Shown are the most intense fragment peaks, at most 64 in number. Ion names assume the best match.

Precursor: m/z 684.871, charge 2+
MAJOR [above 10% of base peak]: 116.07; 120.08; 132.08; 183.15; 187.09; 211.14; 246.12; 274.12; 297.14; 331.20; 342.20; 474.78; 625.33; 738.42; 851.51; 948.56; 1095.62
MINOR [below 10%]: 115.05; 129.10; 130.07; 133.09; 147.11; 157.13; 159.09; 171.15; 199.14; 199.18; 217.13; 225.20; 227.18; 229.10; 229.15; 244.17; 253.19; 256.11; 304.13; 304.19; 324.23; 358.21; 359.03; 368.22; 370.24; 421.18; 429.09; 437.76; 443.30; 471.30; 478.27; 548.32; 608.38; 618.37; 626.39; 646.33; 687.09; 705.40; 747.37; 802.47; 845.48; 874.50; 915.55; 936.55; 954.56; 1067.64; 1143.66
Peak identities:
ion	m/z
y1	147.11
y2	244.17
y3	331.20
y4	478.27
y5	625.33
y6	738.42
y7	851.51
y8	948.56
y8^2	474.78
y9	1095.62
y9^2	548.32
b2	274.12
b3	421.18
y1-H2O	129.10
b2-H2O	256.11
a2	246.12
int. PL-CO	183.15
int. LL-CO	199.18
int. PL	211.14
int. LL	227.18
int. PLL	324.23
int. FPL	358.21
int. FPLL	471.30
int. PLLFF	618.37
int. PLLFFS	705.40
F immonium	120.08
W immonium	159.09
Top candidate: SWFPLLFFSPK (prob. 99%)
Elemental formula: C72H97N13O14
Theoretical neutral mass: 1367.7278 Da
Matched intensity: 65%
Bonds covered: 9 of 10
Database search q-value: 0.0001

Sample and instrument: The sample was sourced from Synechocystis sp. PCC 6803 substr. GT-I. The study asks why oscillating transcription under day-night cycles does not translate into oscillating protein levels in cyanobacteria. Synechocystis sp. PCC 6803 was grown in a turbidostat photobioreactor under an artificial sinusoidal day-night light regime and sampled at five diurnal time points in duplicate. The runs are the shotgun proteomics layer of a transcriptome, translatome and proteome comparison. Bead-beating lysis in 8 M urea/TEAB, DTT/CAA reduction-alkylation, Lys-C then trypsin digestion, C18 Sep-Pak cleanup; nanoLC on 50 cm C18 column, 90 min gradient, Q Exactive HF data-dependent Top 8 acquisition. Recorded for this sample: strain: PCC 6803 substrain GT-I; material: cells; medium: BG-11; setting: turbidostat photobioreactor, artificial day-night light regime, 7% CO2. Digestion was done with trypsin. The spectra come from Q Exactive HF, and fragmentation was by HCD.